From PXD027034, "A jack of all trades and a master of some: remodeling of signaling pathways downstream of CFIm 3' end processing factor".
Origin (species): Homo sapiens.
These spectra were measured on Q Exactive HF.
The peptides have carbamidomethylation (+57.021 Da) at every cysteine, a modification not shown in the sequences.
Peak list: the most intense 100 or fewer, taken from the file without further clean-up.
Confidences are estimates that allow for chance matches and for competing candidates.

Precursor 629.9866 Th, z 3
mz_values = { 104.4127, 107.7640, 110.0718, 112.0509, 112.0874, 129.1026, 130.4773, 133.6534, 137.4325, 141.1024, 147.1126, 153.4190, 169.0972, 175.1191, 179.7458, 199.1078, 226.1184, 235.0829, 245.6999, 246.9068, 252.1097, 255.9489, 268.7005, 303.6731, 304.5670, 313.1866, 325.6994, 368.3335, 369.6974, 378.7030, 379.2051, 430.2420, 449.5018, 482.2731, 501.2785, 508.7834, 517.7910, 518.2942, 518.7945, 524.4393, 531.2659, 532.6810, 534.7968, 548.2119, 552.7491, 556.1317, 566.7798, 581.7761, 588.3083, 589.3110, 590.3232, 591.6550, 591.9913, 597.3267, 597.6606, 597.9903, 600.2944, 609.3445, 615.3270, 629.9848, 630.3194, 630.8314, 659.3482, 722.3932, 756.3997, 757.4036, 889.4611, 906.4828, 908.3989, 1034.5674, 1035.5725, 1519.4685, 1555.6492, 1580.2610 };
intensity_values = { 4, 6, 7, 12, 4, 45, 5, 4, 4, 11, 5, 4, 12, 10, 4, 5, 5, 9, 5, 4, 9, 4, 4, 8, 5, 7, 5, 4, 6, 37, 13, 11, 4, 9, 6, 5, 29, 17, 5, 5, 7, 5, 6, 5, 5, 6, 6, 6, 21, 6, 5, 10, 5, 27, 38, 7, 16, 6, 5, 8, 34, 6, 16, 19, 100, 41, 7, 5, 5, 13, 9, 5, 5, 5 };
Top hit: APEKRAS(ph)PSKPASAPASR (almost certain, 98%)
Modifications: phosphorylation on S7; Formula: C76H131N26O28P; Precursor mass error: +0.8 ppm; Cleavages seen: 8 of 17; Protein's organism: Homo sapiens
Assignments: 112.0874 = imm R-NH3, 141.1024 = a2, 169.0972 = b2, 175.1191 = y1, 313.1866 = PSK internal, 369.6974 = y8-H2O 2+, 378.7030 = y8 2+, 379.2051 = y8 2+ isotope, 430.2420 = y4, 501.2785 = y5, 517.7910 = b10-H3PO4 2+, 518.2942 = b10-H3PO4 2+ isotope, 518.7945 = b10-H3PO4 2+ 2nd isotope, 534.7968 = y11 2+, 566.7798 = b10 2+, 588.3083 = y6, 589.3110 = y6 isotope, 597.3267 = precursor-H3PO4 3+, 597.6606 = precursor-H3PO4 3+ isotope, 597.9903 = precursor-H3PO4 3+ 2nd isotope, 629.9848 = precursor 3+, 659.3482 = y7, 722.3932 = b7-H3PO4, 756.3997 = y8, 757.4036 = y8 isotope, 906.4828 = b9-H3PO4, 1034.5674 = b10-H3PO4, 1035.5725 = b10-H3PO4 isotope